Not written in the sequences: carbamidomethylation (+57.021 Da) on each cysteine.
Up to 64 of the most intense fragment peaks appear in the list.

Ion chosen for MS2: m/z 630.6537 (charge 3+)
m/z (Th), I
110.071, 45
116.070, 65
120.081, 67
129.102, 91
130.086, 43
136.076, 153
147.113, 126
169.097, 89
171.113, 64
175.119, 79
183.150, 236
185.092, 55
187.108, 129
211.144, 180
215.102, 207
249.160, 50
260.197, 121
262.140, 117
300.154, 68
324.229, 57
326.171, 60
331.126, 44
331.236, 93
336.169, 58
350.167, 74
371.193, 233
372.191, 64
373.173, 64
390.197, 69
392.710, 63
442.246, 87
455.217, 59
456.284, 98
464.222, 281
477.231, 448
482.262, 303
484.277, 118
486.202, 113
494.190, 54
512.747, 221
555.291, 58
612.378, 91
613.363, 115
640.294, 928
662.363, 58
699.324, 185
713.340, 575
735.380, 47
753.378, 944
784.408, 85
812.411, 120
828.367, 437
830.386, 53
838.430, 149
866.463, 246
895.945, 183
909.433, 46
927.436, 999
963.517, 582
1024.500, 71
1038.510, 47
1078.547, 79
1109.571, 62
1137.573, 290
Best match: VDARPCIDPLLYSQDK [firm]
Theoretical neutral mass: 1888.9353 Da | Precursor mass error: +2.1 ppm | Matched intensity: 73% | Cleavages seen: 13 of 15 | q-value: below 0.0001 | Source protein: GDP-fucose protein O-fucosyltransferase 2 (Pofut2, Q8VHI3) | Protein positions: 156-171 | Organism: Mus musculus | Observed mass: 1888.939 Da | Stretches of unproven order: A3-R4, P5-C6
Fragment matches: 927.436 b8; 753.378 y6; 640.294 y5; 963.517 y8; 477.231 y4; 482.262 y8 2+; 1137.573 b10; 464.222 b8 2+; 866.463 y7; 183.150 internal-PL-CO; 512.747 b9 2+; 215.102 b2; 699.324 b6; 895.945 y15 2+; 211.144 internal-PL; 136.076 immonium Y; 838.430 y14 2+; 187.108 a2; 147.113 y1; 812.411 b7; 262.140 y2; 486.202 internal-PCID; 129.102 y1-H2O; 442.246 b4; 1078.547 y9; 350.167 b6 2+; 1024.500 b9; 390.197 y3; 372.191 y3-H2O; 373.173 y3-NH3; 326.171 internal-IDP; 455.217 b8-H2O 2+; 324.229 internal-PLL; 494.190 internal-YSQD; 909.433 b8-H2O; 331.126 internal-SQD; 130.086 y1-NH3

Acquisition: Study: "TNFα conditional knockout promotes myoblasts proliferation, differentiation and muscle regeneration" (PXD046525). organism=Mus musculus. Conditions of this sample: material: primary myoblasts; genotype: floxed control (Tnf flox); time: 2 days differentiation; extract: cytoplasmic protein fraction. The sample was digested using trypsin. These are HCD spectra acquired on Orbitrap Exploris 480.